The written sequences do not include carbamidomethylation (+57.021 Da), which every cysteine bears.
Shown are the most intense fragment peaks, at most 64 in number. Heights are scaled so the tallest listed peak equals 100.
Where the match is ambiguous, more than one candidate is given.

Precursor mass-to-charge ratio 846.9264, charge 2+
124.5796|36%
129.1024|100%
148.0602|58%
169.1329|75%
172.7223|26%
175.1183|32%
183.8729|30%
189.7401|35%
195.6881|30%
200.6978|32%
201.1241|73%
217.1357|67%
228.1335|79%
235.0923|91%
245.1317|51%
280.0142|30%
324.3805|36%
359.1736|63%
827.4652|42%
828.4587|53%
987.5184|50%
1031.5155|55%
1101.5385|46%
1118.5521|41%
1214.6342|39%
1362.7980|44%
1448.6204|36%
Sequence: LMNAGEKTSVSLNLSE
Confidence: fairly confident, 90%
PTMs: none; Theoretical neutral mass: 1691.8400 Da; Bond coverage: 6 of 15; Protein's organism: Bacillus atrophaeus; Order taken from the database: L1-M2, A4-V10, L12-L14
Ion assignments: 235.09: y2, 217.14: a2, 359.17: b3, 148.06: y1, 1031.52: b10, 245.13: b2, 1118.55: b11

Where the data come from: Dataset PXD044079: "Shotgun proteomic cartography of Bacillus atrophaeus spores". The sample was taken from Bacillus atrophaeus ATCC 9372. The sample: strain: ATCC 9372; material: spores; extract: SDS-PAGE single band, trypsin digest. Protein digestion was performed with trypsin. Spectrometer: Q Exactive HF.